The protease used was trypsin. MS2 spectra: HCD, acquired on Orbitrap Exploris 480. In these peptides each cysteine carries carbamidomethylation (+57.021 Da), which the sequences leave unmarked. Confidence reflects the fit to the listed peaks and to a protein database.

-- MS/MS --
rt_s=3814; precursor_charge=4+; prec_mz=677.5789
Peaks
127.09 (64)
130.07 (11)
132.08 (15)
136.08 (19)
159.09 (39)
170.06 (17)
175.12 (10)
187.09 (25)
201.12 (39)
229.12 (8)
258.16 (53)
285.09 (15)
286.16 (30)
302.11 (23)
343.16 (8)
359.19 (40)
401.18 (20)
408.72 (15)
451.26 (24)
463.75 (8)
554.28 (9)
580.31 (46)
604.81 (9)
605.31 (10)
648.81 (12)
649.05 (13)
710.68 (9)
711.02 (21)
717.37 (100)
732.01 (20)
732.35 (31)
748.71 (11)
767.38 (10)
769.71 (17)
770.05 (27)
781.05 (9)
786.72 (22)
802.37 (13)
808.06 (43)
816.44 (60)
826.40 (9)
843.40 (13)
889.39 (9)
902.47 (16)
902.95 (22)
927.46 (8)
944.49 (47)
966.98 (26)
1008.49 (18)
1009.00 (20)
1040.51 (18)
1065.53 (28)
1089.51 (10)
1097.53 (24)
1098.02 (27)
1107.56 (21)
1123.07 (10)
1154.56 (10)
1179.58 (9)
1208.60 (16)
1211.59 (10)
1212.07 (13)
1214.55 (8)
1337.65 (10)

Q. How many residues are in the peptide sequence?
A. Length: 21 residues.

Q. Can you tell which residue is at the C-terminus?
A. R (arginine).

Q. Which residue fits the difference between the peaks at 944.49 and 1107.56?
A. Gap of 163.07 observed, consistent with residue mass 163.06 for tyrosine (Y).

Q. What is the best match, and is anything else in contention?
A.
- VWDLNM[Oxidation]ENRPVETYQVHEYLR (99%)

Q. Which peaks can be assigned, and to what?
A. [(175.12, "y1"), (451.26, "y3"), (580.31, "y4"), (717.37, "y5"), (359.19, "y5++"), (816.44, "y6"), (408.72, "y6++"), (944.49, "y7"), (1107.56, "y8"), (554.28, "y8++"), (1208.60, "y9"), (604.81, "y9++"), (1337.65, "y10"), (767.38, "y12++"), (902.47, "y14++"), (966.98, "y15++"), (1040.51, "y16++"), (1097.53, "y17++"), (732.01, "y17+++"), (769.71, "y18+++"), (1211.59, "y19++"), (808.06, "y19+++"), (286.16, "b2"), (401.18, "b3"), (927.46, "y7-NH3"), (463.75, "y7-H2O++"), (1065.53, "y17-CH4SO++"), (1179.58, "y19-CH4SO++"), (258.16, "a2"), (201.12, "int. DL-CO"), (229.12, "int. DL"), (302.11, "int. WD"), (343.16, "int. DLN"), (136.08, "imm(Y)"), (159.09, "imm(W)"), (605.31, "y9++ isotope"), (732.35, "y17+++ isotope"), (770.05, "y18+++ isotope")]